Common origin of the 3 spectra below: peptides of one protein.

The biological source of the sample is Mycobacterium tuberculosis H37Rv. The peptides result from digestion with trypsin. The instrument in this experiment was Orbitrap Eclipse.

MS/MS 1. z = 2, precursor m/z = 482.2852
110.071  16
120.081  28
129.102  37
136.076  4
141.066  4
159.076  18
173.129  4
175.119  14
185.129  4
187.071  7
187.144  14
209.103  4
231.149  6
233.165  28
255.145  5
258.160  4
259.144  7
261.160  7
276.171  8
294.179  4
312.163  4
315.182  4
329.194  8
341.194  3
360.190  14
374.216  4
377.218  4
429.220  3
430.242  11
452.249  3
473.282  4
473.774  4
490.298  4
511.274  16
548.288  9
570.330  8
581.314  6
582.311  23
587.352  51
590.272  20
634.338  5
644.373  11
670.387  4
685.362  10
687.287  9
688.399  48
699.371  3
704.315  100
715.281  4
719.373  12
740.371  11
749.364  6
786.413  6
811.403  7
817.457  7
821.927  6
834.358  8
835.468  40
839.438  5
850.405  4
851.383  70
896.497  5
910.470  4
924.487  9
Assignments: 120.08 (imm. F), 175.12 (y1), 258.16 (b2-H2O), 259.14 (b2-NH3), 276.17 (b2), 294.18 (y5²⁺), 360.19 (b3-NH3), 377.22 (b3), 473.28 (prec-H2O²⁺), 473.77 (prec-NH3²⁺), 490.30 (y4), 570.33 (y5-NH3), 587.35 (y5), 670.39 (b6-H2O), 688.40 (b6), 817.46 (y7-H2O), 835.47 (y7)
Leading candidate: KFTPTITR
Probability: 0.99
Looks chimeric with: IFNC[Carbamidomethyl]TGPR, 2+, precursor 482.74. Ions: 261.16 (b2), 329.19 (y3), 430.24 (y4), 590.27 (y5), 704.32 (y6), 851.38 (y7)

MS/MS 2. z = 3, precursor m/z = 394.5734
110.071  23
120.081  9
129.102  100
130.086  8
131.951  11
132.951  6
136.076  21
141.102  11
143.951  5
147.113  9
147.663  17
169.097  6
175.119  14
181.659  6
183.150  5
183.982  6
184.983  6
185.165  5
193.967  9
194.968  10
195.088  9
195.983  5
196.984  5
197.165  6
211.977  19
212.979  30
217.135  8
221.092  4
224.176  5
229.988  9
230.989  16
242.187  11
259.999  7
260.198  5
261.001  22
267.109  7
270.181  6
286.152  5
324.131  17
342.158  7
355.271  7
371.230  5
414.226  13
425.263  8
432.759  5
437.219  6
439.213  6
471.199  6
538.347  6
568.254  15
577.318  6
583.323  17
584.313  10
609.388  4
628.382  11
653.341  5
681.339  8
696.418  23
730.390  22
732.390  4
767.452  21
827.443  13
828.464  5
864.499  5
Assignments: 110.07 (imm. H), 120.08 (imm. F), 129.10 (y1-H2O), 130.09 (y1-NH3), 147.11 (y1), 224.18 (b2-H2O), 242.19 (b2), 260.20 (y2), 324.13 (int GHE), 342.16 (int FGH), 355.27 (b3), 371.23 (y3-H2O), 414.23 (y7²⁺), 437.22 (int GHEL), 439.21 (int PFGH), 471.20 (int FGHE), 568.25 (int PFGHE), 583.32 (y5), 681.34 (int PFGHEL), 730.39 (y6), 827.44 (y7)
Leading candidate: LKIPFGHELK
Probability: 0.99
Looks chimeric with: YGVPASALLHR, 3+, precursor 395.22. Ions: 175.12 (y1), 221.09 (b2), 425.26 (y3), 538.35 (y4), 609.39 (y5), 696.42 (y6), 767.45 (y7)

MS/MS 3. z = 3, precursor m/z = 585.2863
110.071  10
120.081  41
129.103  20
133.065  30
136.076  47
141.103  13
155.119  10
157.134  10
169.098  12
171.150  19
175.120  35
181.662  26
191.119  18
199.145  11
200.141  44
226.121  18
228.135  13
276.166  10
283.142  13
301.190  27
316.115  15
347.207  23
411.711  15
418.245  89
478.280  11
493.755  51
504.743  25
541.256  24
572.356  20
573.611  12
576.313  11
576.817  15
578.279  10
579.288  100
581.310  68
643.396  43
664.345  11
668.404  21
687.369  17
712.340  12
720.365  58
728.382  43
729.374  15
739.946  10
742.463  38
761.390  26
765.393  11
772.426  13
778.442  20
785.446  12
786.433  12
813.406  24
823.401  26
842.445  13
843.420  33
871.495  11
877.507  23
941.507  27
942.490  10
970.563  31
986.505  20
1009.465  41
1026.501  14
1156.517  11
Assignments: 120.08 (imm. F), 136.08 (imm. Y), 141.10 (int PA-CO), 169.10 (int PA), 175.12 (y1), 276.17 (y2), 283.14 (int PAN), 347.21 (y3), 411.71 (b7-H2O²⁺), 418.25 (y4), 504.74 (b9-H2O²⁺), 541.26 (b4-NH3), 578.28 (b10-H2O²⁺), 579.29 (prec-H2O³⁺), 581.31 (y5), 720.37 (y13²⁺), 728.38 (y6), 813.41 (y14²⁺), 823.40 (b7-NH3), 843.42 (y7), 1009.47 (b9-NH3), 1026.50 (b9), 1156.52 (b10-NH3)
Leading candidate: QWSRPANADFYAATR
Probability: 0.99

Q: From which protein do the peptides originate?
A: ESX-1 secretion system protein EccCa1 (eccCa1, P9WNB3).

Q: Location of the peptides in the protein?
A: KFTPTITR (5-12), QWSRPANADFYAATR (146-160), LKIPFGHELK (445-454).

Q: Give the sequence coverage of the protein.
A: A total of 33 of 747 residues (4%).